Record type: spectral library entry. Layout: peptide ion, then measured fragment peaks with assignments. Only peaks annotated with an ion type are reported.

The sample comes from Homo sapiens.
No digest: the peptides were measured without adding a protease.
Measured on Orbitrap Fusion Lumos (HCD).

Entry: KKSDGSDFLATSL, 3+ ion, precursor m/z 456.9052
m/z=120.081 relInt=0.96 ann=immonium F
m/z=129.102 relInt=0.42 ann=b2 2+
m/z=132.102 relInt=1.00 ann=y1
m/z=201.123 relInt=0.27 ann=y2-H2O
m/z=219.134 relInt=0.91 ann=y2
m/z=433.207 relInt=0.28 ann=b8 2+
m/z=489.748 relInt=0.24 ann=b9 2+
m/z=718.335 relInt=0.27 ann=b7
m/z=865.405 relInt=0.66 ann=b8
m/z=978.489 relInt=0.34 ann=b9
m/z=1049.528 relInt=0.19 ann=b10
Confidence: confident, 99%

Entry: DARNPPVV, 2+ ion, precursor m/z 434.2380
m/z=118.086 relInt=0.19 ann=y1
m/z=269.124 relInt=0.22 ann=b5-NH3 2+
m/z=277.638 relInt=0.33 ann=b5 2+
m/z=317.651 relInt=0.27 ann=b6-NH3 2+
m/z=326.164 relInt=0.29 ann=b6 2+
m/z=342.188 relInt=0.04 ann=int(ARN)
m/z=343.172 relInt=0.06 ann=b3
m/z=411.260 relInt=0.07 ann=y4
m/z=429.220 relInt=0.03 ann=a4
m/z=457.215 relInt=1.00 ann=b4
m/z=554.268 relInt=0.16 ann=b5
m/z=722.394 relInt=0.37 ann=a7
m/z=750.389 relInt=0.39 ann=b7
Confidence: confident, 99%

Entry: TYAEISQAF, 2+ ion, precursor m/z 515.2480
m/z=120.081 relInt=0.65 ann=immonium F
m/z=136.076 relInt=0.13 ann=immonium Y
m/z=166.086 relInt=1.00 ann=y1
m/z=201.087 relInt=0.08 ann=int(AE)
m/z=215.139 relInt=0.20 ann=int(EI-CO)
m/z=216.098 relInt=0.20 ann=int(SQ)
m/z=237.123 relInt=0.70 ann=y2
m/z=243.134 relInt=0.09 ann=int(EI)
m/z=265.118 relInt=0.20 ann=b2
m/z=287.135 relInt=0.11 ann=int(SQA)
m/z=336.155 relInt=0.11 ann=b3
m/z=447.187 relInt=0.08 ann=b4-H2O
m/z=465.197 relInt=0.37 ann=b4
m/z=560.272 relInt=0.07 ann=b5-H2O
m/z=578.281 relInt=0.15 ann=b5
m/z=647.304 relInt=0.08 ann=b6-H2O
Confidence: confident, 99%